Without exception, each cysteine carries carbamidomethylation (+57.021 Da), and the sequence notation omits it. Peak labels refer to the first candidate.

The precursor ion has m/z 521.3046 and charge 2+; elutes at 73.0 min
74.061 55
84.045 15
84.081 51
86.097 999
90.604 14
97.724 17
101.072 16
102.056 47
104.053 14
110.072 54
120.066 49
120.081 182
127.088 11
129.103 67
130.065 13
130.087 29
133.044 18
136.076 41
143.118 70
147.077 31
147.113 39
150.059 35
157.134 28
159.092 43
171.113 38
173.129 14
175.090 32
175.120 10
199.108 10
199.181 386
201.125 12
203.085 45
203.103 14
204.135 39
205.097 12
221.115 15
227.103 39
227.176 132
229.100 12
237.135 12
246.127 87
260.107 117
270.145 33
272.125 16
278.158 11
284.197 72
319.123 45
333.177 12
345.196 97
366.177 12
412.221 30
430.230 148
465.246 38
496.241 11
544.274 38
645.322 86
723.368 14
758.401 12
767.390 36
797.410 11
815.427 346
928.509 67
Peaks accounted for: 147.113 y1 | 204.135 y2 | 333.177 y3 | 430.230 y4 | 544.274 y5 | 645.322 y6 | 758.401 y7 | 815.427 y8 | 928.509 y9 | 227.176 b2 | 284.197 b3 | 129.103 y1-H2O | 130.087 y1-NH3 | 412.221 y4-H2O | 797.410 y8-H2O | 199.181 a2 | 143.118 int. LG-CO | 171.113 int. LG | 199.108 int. PE-CO | 227.103 int. PE | 74.061 immonium T | 84.045 immonium E-H2O | 84.081 immonium K-NH3 | 86.097 immonium L/I | 102.056 immonium E
Peptide matches: {"ILGLTNPEGK": "99%"}
Modifications: none; Precursor mass error: +7.7 ppm; Share of listed intensity explained: 69%; Bonds covered: 9 of 9; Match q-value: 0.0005; Observed mass: 1040.595 Da; Peptide ends: one end was not made by the enzyme

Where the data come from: Sample from Nematostella vectensis. Experimental condition: material: whole polyps (3 females pooled); strain: North Carolina population; treatment: control (20 °C, normal conditions). The protease here was trypsin. Instrument = Q Exactive; fragmentation = HCD.